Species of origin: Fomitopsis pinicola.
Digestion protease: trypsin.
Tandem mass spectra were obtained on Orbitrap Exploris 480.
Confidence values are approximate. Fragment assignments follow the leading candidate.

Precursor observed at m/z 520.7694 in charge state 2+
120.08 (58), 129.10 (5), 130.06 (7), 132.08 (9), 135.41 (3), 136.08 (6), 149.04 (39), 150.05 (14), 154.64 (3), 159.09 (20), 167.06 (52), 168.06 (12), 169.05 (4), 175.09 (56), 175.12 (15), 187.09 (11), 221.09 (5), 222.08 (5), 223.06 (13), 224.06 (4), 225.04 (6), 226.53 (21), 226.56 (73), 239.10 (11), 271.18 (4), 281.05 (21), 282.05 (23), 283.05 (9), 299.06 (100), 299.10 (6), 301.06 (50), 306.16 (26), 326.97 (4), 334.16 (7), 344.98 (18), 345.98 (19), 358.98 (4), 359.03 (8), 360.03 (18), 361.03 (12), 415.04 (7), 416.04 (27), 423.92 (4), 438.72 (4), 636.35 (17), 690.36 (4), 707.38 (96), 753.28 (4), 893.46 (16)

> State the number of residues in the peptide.
8 residues in total.

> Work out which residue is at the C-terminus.
It is arginine (R).

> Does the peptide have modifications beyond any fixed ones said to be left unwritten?
None to report.

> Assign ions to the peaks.
175.12 [y1 +R] | 636.35 [y5] | 707.38 [y6 +A] | 893.46 [y7 +W] | 334.16 [b2 +FW] | 271.18 [y2-NH3] | 690.36 [y6-NH3] | 438.72 [y7-NH3^2] | 306.16 [a2] | 120.08 [imm. F] | 159.09 [imm. W]

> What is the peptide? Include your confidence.
FWANSFLR, probability 0.98

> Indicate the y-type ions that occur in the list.
y1, y5, y6 and y7.

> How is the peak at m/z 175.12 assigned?
The ion y1 accounts for m/z 175.12: the last residue (R), charge 1+.

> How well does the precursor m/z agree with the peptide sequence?
m/z calculated: 520.7693. Resulting error: +0.3 ppm.